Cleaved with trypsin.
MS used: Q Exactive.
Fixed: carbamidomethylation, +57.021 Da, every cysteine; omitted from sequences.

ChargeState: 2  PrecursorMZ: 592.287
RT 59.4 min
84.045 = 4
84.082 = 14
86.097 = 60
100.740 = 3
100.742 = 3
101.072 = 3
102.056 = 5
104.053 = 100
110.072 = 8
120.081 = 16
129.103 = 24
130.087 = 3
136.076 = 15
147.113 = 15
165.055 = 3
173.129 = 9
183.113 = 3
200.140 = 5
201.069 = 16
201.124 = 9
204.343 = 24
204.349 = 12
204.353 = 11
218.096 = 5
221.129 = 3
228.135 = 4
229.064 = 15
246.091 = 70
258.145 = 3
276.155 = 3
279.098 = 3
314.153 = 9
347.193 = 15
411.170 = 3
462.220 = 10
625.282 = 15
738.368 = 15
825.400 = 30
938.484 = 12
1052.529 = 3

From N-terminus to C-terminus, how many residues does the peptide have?
10 residues.

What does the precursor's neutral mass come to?
From (m/z − 1.00728) × 2 we get 1182.559 Da.

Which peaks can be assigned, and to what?
ion	m/z
y1	147.113
y2	276.155
y3	347.193
y4	462.220
y5	625.282
y6	738.368
y7	825.400
y8	938.484
y9	1052.529
b2	246.091
y1-H2O	129.103
y1-NH3	130.087
y2-H2O	258.145
b2-NH3	229.064
a2	218.096
int. IS-CO	173.129
int. IS-H2O	183.113
int. NI-CO	200.140
int. IS	201.124
int. NI	228.135
int. YD	279.098
imm. E-H2O	84.045
imm. K-NH3	84.082
imm. L/I	86.097
imm. E	102.056
imm. M	104.053
imm. Y	136.076

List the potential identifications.
* MNISLYDAEK: 99%